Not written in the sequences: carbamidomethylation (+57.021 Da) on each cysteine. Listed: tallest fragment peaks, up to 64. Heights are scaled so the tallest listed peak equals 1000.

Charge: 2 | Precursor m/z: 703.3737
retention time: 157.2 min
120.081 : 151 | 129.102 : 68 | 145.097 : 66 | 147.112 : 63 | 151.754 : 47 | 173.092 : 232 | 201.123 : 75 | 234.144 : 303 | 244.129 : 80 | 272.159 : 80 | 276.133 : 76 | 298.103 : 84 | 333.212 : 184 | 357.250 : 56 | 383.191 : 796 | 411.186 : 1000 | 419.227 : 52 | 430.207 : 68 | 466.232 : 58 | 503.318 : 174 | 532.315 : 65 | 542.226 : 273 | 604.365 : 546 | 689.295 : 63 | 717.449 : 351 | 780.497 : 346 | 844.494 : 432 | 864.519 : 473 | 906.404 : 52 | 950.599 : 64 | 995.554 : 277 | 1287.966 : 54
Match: (-17.03)-QADIMFITGLVSK
Confidence in the match: 0.99
Not ruled out: none in contention
Elemental formula: C64H104N14O19S
Calculated monoisotopic mass: 1404.7323 Da
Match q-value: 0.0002
Source protein: NADH-ubiquinone oxidoreductase 20 kDa subunit (NAMH_1422, B9L626)
Order not shown by the fragments: Q1-D3, G9-L10
Labelled peaks: 147.112 = y1, 234.144 = y2, 333.212 = y3, 503.318 = y5, 604.365 = y6, 717.449 = y7, 864.519 = y8, 995.554 = y9, 298.103 = b3, 411.186 = b4, 542.226 = b5, 689.295 = b6, 129.102 = y1-H2O, 383.191 = a4, 272.159 = internal-ITG, 419.227 = internal-FITG, 120.081 = Imm-F

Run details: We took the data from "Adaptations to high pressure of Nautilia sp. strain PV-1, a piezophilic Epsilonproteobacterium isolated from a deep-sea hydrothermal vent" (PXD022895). Species sampled: Nautilia sp. PV-1. The study examines how hydrostatic pressure affects protein expression in a piezophilic, thermophilic, chemolithoautotrophic deep-sea vent bacterium. Cells were grown in a high-pressure continuous culture at high pressure (20 MPa) and low pressure, and in low-pressure batch culture, and compared by label-free spectral-counting proteomics with two biological and two technical replicates. Recorded for this sample: strain: PV-1; material: cells; genome: NZ_CP026530. Digested with trypsin. Instrument of acquisition: Q Exactive HF.